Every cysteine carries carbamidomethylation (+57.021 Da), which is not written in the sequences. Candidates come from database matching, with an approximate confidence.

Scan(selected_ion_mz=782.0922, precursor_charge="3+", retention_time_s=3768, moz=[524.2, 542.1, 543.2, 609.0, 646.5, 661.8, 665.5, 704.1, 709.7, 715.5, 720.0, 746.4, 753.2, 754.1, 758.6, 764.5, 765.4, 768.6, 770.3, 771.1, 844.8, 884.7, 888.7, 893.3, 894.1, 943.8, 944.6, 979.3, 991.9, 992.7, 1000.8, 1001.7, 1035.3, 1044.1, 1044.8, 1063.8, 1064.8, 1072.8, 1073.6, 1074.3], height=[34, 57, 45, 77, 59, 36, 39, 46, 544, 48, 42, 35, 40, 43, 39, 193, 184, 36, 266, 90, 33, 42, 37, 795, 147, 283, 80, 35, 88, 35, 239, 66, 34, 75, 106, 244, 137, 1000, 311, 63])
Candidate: SLGSNTPINMIRATLQ[+0.9840]GLSELK (90%)
Mods: deamidation on Q16
Formula: C100H174N28O34S
Calculated mass: 2343.2468 Da
Source protein: Small ribosomal subunit protein uS5 (rpsE, P21467)
Taxon: Bacillus subtilis
Peaks accounted for: y11(2+) (609.0); y6 (646.5); y12(2+) (665.5); b8 (770.3); b8 iso1 (771.1); y8 (888.7); y16(2+) (893.3); y17(2+) (943.8); y18(2+) (1000.8); y19(2+) (1044.1); y20-H2O(2+) (1063.8); y20(2+) (1072.8)

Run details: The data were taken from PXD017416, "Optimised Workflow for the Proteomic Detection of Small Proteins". The sample comes from Bacillus subtilis subsp. subtilis str. 168. Conditions of this sample: strain: 168 trp+; material: cells (intracellular proteins); extract: Lys-C digest; method: LTQ Orbitrap Elite, CID. Fragmented using CID. The fragment scans are low resolution (about ±0.5 m/z).